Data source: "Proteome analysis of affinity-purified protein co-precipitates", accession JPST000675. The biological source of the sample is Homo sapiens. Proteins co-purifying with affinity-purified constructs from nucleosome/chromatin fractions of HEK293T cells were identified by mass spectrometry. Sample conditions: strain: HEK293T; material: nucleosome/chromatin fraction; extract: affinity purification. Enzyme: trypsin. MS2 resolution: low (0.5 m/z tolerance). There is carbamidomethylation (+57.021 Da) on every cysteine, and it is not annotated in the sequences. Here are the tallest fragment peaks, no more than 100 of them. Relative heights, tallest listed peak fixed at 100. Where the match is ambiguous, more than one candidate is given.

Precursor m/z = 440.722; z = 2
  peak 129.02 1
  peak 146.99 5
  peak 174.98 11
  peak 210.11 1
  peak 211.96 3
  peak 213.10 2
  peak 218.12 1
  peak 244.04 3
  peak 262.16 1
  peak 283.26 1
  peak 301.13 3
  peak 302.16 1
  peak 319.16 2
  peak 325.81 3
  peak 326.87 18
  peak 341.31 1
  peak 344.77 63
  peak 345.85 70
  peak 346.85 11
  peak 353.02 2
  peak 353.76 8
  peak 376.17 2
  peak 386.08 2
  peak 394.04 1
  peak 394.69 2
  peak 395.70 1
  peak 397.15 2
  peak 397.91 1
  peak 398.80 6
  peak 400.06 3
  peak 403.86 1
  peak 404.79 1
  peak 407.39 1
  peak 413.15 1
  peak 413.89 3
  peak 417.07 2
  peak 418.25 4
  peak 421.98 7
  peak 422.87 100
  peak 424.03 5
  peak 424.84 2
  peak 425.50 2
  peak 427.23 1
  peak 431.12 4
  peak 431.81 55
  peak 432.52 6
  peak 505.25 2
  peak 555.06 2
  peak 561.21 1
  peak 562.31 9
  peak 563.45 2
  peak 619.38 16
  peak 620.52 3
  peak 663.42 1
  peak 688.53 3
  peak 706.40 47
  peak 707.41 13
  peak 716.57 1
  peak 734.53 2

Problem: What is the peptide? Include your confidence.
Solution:
#1 SSSGGSSLAK (prob. 0.99)

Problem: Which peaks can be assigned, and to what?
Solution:
mz,ion
418.25,y4
505.25,y5 +S
562.31,y6 +G
619.38,y7 +G
706.40,y8 +S
353.76,y8 2+
174.98,b2 +SS
319.16,b4 +SG
376.17,b5 +G
344.77,y8-H2O 2+
244.04,b3-H2O
301.13,b4-H2O
431.81,prec-H2O 2+
563.45,y6 iso1
620.52,y7 iso1
707.41,y8 iso1

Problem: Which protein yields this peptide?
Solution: ATP-dependent DNA helicase Q5 (RECQL5, O94762), residues 734 to 743.

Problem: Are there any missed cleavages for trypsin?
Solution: No.